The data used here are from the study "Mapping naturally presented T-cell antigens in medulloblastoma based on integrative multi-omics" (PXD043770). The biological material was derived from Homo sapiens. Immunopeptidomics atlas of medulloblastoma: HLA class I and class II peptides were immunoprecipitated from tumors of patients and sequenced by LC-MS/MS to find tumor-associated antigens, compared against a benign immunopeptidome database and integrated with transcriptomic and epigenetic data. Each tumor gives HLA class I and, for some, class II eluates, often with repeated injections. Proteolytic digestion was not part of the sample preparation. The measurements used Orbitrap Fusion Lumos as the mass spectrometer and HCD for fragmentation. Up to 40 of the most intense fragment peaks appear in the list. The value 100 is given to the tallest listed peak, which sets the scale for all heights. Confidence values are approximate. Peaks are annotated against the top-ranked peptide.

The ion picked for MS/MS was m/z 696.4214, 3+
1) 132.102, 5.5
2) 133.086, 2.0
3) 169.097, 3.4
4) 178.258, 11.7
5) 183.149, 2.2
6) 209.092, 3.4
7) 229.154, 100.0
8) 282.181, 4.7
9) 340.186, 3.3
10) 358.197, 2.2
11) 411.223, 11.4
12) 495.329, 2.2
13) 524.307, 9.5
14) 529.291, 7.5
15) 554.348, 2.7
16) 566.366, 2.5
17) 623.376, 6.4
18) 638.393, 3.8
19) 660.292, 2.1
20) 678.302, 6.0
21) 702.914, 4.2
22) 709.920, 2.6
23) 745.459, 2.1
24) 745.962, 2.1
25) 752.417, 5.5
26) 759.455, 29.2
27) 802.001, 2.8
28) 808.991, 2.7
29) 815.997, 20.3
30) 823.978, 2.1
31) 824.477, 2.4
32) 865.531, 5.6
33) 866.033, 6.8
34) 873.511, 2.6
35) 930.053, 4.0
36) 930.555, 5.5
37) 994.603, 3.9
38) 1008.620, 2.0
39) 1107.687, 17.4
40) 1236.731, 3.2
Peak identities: 132.102 [y1], 229.154 [y2], 358.197 [y3], 495.329 [b5], 566.366 [b6], 994.603 [b10], 1107.687 [b11], 554.348 [b11 2+], 638.393 [b13 2+], 759.455 [b15 2+], 815.997 [b16 2+], 865.531 [b17 2+], 930.053 [b18 2+], 340.186 [y3-H2O], 169.097 [internal-PA], 282.181 [internal-IPA], 411.223 [internal-PALE], 524.307 [internal-PALEL], 623.376 [internal-PALELV], 866.033 [b17 2+ M+1], 930.555 [b18 2+ M+1]
Best candidate: VPAKVASKNVIPALELVEPI, probability 99%
Mods: none; Theoretical neutral mass: 2086.2402 Da; Explained intensity: 78%; Bond coverage: 10 of 19; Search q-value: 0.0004; Protein: Prosaposin (PSAP, P07602); Residues: 283-302; Taxon: Homo sapiens; Order not fixed by the main ion series: V1-V5, S7-V10, P12-A13, L14-E15